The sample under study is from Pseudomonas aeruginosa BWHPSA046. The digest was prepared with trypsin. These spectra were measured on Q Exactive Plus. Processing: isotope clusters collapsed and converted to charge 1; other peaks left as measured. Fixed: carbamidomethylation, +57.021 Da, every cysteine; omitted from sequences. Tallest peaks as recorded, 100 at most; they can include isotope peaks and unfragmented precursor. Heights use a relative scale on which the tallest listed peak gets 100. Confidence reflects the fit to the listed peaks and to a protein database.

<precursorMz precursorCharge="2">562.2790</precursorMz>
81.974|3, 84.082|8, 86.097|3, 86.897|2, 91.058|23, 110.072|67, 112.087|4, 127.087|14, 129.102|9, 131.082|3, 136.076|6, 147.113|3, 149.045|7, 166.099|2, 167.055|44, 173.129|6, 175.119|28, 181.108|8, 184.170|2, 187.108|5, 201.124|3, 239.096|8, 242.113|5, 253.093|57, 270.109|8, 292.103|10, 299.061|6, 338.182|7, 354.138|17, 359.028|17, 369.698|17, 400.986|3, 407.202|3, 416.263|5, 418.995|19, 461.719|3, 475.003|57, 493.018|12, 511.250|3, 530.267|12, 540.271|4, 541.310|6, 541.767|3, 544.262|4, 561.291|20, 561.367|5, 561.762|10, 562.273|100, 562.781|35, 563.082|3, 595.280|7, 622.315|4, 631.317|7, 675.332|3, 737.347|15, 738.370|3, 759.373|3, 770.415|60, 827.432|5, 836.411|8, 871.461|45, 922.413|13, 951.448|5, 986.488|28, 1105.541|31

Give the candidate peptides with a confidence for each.
HDTPQEGLAR [almost certain, 99%]

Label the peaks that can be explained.
y1 175.119
y4 416.263
y7 770.415
y8 871.461
y9 986.488
b2 253.093
b3 354.138
imm(L/I) 86.097
imm(H) 110.072
imm(R-17) 112.087

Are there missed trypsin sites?
Missed sites: 0.